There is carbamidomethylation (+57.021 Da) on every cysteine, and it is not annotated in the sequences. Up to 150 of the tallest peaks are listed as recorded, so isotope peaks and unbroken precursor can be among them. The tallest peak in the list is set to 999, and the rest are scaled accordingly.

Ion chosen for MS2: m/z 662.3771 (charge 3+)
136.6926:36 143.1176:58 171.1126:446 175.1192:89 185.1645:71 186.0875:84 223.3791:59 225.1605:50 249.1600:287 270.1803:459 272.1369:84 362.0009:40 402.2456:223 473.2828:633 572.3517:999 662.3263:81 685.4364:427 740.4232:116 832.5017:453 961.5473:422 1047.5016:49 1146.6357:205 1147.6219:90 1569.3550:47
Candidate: VAVIGATGAVGQEFIVALNR
Confidence: 0.99
Mods: none; Formula: C89H149N25O26; Monoisotopic mass: 1984.1106 Da; Precursor error: -0.5 ppm; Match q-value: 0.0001; From protein: aspartate-semialdehyde dehydrogenase (asd, A0A060HJF8); Residues: 4-23; Organism: Nitrososphaera viennensis; Neutral mass: 1984.109 Da; Stretches of unproven order: V1-A2, I4-A9, G11-Q12, L18-N19
Fragment assignments: 572.3517 (y5) | 473.2828 (y4) | 270.1803 (b3) | 832.5017 (y7) | 171.1126 (b2) | 685.4364 (y6) | 961.5473 (y8) | 402.2456 (y3) | 1146.6357 (y10) | 740.4232 (b9) | 175.1192 (y1) | 186.0875 (int. GQ) | 272.1369 (y2-NH3) | 143.1176 (a2)

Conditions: Material from Nitrososphaera viennensis EN76 was analysed. Conditions of this sample: strain: EN76; material: cells; treatment: copper limitation (TETA chelator); time: 13 days; extract: TRIzol protein extract. Peptides were generated by digestion with trypsin. Instrument of acquisition: Q Exactive Plus. Fragments with a clear isotope pattern were recalculated as singly charged ions.